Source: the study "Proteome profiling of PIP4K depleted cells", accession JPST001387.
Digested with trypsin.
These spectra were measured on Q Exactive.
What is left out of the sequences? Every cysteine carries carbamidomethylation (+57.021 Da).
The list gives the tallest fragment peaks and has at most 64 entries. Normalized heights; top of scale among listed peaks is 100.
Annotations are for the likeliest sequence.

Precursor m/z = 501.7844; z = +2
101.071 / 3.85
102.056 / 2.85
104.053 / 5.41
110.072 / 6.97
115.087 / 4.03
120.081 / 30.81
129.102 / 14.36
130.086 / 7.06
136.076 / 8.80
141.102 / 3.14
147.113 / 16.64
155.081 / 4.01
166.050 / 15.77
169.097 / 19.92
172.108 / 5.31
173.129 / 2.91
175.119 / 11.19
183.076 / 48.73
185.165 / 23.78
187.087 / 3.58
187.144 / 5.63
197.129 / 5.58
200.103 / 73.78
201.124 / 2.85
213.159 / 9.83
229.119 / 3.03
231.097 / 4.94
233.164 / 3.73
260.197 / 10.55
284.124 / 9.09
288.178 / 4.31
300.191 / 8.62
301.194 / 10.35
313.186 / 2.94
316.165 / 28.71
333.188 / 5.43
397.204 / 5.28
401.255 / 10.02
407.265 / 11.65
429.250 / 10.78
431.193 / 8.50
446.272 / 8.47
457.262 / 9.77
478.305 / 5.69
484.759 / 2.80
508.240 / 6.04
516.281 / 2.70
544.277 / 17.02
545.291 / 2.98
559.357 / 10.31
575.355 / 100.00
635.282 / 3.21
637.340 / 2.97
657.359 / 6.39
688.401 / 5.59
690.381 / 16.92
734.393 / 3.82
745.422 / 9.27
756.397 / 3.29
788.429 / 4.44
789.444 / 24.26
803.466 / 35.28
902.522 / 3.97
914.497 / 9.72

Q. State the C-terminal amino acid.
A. Lysine, written K.

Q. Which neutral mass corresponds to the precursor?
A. First m/z − 1.00728, then × 2: 1001.554 Da.

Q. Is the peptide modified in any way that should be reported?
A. No, there is none to report.

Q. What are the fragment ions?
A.
- 147.113: y(1) +K
- 260.197: y(2) +I
- 407.265: y(3) +F
- 478.305: y(4) +A
- 575.355: y(5) +P
- 288.178: y(5)^2
- 690.381: y(6) +D
- 803.466: y(7) +L
- 200.103: b(2) +AQ
- 313.186: b(3) +L
- 129.102: y(1)-18
- 130.086: y(1)-17
- 914.497: y(8)-17
- 457.262: y(8)-18^2
- 183.076: b(2)-17
- 508.240: b(5)-17
- 172.108: a(2)
- 141.102: int(PA-28)
- 169.097: int(PA)
- 201.124: int(LD-28)
- 229.119: int(LD)
- 284.124: int(DPA)
- 316.165: int(PAF)
- 429.250: int(PAFI)
- 431.193: int(DPAF)
- 101.071: imm(Q)
- 120.081: imm(F)

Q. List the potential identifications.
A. {"AQLDPAFIK": "99%"}

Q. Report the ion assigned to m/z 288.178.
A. m/z 288.178 is labelled y(5)^2, which refers to the last 5 residues (PAFIK), charge 2+.